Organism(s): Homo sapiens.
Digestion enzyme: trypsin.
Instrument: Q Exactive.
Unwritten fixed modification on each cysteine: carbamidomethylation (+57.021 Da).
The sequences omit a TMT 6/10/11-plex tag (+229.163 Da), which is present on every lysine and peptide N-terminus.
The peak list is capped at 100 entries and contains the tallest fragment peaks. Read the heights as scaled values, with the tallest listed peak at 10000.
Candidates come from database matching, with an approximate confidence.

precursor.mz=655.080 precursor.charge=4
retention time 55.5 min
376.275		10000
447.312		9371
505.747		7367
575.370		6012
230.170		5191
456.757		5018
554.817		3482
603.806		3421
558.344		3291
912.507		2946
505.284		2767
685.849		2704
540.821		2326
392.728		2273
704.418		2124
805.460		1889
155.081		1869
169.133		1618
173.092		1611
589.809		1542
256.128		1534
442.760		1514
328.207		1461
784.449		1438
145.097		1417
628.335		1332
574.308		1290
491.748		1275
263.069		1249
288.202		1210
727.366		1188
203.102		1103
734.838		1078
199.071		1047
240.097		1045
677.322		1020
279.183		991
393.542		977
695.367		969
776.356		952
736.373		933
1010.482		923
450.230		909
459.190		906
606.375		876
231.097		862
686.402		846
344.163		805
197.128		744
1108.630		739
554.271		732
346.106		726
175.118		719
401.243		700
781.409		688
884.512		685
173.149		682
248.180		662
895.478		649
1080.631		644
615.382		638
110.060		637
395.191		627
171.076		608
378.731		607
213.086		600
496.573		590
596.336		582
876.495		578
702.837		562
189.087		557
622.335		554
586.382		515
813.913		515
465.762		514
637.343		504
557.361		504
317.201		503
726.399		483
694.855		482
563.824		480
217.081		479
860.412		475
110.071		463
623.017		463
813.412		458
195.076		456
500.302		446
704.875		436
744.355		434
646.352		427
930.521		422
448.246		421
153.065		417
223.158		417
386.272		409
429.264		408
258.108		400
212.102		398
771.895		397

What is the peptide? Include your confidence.
RSLS(ph)EQPVM(ox)DTATATEQAK
Est. probability: 0.95
Could also be: none in contention

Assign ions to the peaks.
376.275: y1, 447.312: y2, 575.370: y3, 704.418: y4, 805.460: y5, 876.495: y6, 386.272: b1, 586.382: b3, 1010.482: b6, 505.747: b6 2+, 554.271: b7 2+, 603.806: b8 2+, 677.322: b9 2+, 734.838: b10 2+, 557.361: y3-H2O, 558.344: y3-NH3, 686.402: y4-H2O, 328.207: b4-H3PO4 2+, 784.449: b5-H3PO4, 392.728: b5-H3PO4 2+, 912.507: b6-H3PO4, 456.757: b6-H3PO4 2+, 505.284: b7-H3PO4 2+, 1108.630: b8-H3PO4, 554.817: b8-H3PO4 2+, 628.335: b9-H3PO4 2+, 685.849: b10-H3PO4 2+, 776.356: b11-H2O 2+, 771.895: b12-H3PO4 2+, 145.097: int(TA-CO), 155.081: int(TA-H2O), 169.133: int(PV-CO), 173.092: int(TA), 189.087: int(DT-CO), 197.128: int(PV), 199.071: int(DT-H2O), 203.102: int(TE-CO), 213.086: int(TE-H2O), 217.081: int(DT), 231.097: int(TE), 240.097: int(EQ-H2O), 258.108: int(EQ), 263.069: int(M(ox)D), 344.163: int(PVM(ox)), 459.190: int(PVM(ox)D), 230.170: tag ion

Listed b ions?
b1, b3, b6, b7, b8, b9 and b10.